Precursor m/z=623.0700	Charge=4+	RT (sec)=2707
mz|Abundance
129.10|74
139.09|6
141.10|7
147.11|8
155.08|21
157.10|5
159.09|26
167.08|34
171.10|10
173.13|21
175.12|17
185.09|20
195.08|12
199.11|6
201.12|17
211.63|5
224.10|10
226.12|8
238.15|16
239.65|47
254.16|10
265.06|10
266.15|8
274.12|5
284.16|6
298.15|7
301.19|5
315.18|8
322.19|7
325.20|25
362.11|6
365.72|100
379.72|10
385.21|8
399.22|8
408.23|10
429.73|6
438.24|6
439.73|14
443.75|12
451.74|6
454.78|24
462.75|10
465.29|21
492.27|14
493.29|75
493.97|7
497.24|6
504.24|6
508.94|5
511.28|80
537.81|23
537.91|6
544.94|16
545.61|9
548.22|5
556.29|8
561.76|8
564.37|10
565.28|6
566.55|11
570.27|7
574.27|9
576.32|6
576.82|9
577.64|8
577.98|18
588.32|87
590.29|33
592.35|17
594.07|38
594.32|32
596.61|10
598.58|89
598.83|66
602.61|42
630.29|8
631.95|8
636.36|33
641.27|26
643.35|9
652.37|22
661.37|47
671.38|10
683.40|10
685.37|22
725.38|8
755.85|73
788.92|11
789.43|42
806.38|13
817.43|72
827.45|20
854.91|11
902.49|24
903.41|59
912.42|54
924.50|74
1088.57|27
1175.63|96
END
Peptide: RPAPAVS(ph)PGSWKPGPPGSPRPWK, 99%
PTMs: phosphorylation on S7
Molecular formula: C112H170N33O30P
Mass error: -0.8 ppm
Share of listed intensity explained: 47%
Bond coverage: 15 of 22
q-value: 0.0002
Source protein: Chromosome alignment-maintaining phosphoprotein 1 (CHAMP1, Q96JM3)
Residues: 302-324
Organism: Homo sapiens
Stretches of unproven order: R1-P2, S10-W11, P13-G14, G17-S18, P19-W22
Peak annotations: 129.10 = y1-H2O; 147.11 = y1; 159.09 = imm. W; 211.63 = b4++; 254.16 = b2; 266.15 = internal PAP; 315.18 = y2-H2O; 325.20 = b3; 379.72 = b8-H3PO4++; 408.23 = b9-H3PO4++; 438.24 = internal SPRP; 451.74 = b10-H3PO4++; 462.75 = y8++; 465.29 = a5; 493.29 = b5; 511.28 = y9++; 577.64 = y16+++; 588.32 = y11++; 592.35 = b6; 598.58 = p-H3PO4++++; 598.83 = p-H3PO4++++ iso1; 643.35 = y12-H2O++; 652.37 = y12++; 661.37 = b7-H3PO4; 683.40 = y5; 788.92 = y14++; 817.43 = y15++; 827.45 = y7; 902.49 = b10-H3PO4; 924.50 = y8; 1088.57 = b11-H3PO4; 1175.63 = y11

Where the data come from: This one is from Homo sapiens. Sample details: material: cancer cell line. Enzyme used for proteolysis: trypsin. These spectra were measured on Q Exactive Plus.